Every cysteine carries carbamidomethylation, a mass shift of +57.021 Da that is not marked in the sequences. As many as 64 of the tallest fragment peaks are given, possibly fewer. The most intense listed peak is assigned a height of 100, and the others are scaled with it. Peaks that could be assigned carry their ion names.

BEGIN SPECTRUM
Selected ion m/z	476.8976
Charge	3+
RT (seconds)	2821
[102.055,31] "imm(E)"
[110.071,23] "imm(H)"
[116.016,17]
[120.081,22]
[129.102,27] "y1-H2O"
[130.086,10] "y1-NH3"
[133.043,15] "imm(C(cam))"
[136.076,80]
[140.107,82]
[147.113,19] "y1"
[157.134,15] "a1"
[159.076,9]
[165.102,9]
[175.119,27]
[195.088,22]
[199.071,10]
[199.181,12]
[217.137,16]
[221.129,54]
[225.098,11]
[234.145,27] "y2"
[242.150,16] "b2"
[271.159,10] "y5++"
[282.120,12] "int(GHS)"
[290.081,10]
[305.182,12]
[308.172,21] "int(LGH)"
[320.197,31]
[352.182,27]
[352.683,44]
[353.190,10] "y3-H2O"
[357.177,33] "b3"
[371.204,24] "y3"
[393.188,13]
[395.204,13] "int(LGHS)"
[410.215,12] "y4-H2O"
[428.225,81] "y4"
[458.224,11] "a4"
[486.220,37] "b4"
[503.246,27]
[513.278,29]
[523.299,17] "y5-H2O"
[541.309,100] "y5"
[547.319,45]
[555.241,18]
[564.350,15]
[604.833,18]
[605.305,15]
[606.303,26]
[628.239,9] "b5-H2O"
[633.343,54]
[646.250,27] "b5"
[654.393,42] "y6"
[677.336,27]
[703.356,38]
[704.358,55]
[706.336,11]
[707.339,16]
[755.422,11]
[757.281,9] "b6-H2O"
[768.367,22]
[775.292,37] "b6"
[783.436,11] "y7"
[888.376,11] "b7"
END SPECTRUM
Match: [Propionyl]-KGDECELLGHSK [strong]
Modifications: propionylation on the N-terminus | Precursor error: -0.4 ppm | Share of listed intensity explained: 43% | Bonds covered: 10 of 11 | Organism: Homo sapiens | Observed mass: 1427.671 Da | Order not fixed by the main ion series: K1-G2

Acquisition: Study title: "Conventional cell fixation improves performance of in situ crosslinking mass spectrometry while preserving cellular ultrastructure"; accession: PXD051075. Organisms in this study: Escherichia coli and Homo sapiens. Sample conditions: strain: A549; material: cells; treatment: 4% formaldehyde fixation; dose: 1 mM labeling reagent; time: 30 min labeling; medium: Ham's F-12K with 10% FBS. Peptides were generated by digestion with trypsin. Peptides were fragmented with HCD and the spectra were recorded on Orbitrap Eclipse.